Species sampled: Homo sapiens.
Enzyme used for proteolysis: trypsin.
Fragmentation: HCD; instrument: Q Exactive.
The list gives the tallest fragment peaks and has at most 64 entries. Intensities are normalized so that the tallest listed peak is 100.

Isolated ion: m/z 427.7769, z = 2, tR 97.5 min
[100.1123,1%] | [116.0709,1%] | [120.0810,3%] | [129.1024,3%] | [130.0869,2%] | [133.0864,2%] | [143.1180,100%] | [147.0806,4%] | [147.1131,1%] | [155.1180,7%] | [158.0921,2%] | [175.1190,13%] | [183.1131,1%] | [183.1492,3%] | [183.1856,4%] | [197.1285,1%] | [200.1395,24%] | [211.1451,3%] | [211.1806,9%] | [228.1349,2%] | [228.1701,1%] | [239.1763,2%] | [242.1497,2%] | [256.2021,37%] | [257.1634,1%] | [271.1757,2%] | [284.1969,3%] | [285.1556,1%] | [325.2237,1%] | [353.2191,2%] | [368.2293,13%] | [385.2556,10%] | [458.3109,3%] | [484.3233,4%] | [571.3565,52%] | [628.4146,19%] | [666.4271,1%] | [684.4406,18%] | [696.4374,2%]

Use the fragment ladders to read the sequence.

Precursor neutral mass is 853.539 Da (m/z 427.7769, charge state 2+).

y series | from C-terminus | start H2O + H+ (19.018):
y1 175.1190: +156.1012 = R
y3 385.2556: +210.1366 = a gap that could be L/I + P
y4 484.3233: +99.0677 = V
y5 571.3565: +87.0332 = S
y6 684.4406: +113.0841 = L/I
MH+ - last y ion: 170.11 = L/I with the terminal +57.02

Combined: (cam)-LLSV<210.1366>R. These steps give only the mass of each gap. L = Leu or Ile.

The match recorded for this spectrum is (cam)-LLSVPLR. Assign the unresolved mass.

- PL: calculated 210.137, observed 210.1366
Total: 853.539 Da calculated, 853.539 Da from the precursor.

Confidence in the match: probable, 90%
Peak identities: a1 143.1180; y5 571.3565; a2 256.2021; y6 684.4406; y1 175.1190; y3-NH3 368.2293; y3 385.2556; y4 484.3233; b2 284.1969; internal PL 211.1451; internal PL-CO 183.1492; b3-H2O 353.2191; y1-NH3 158.0921; y2-NH3 271.1757; y6-H2O 666.4271; internal VP 197.1285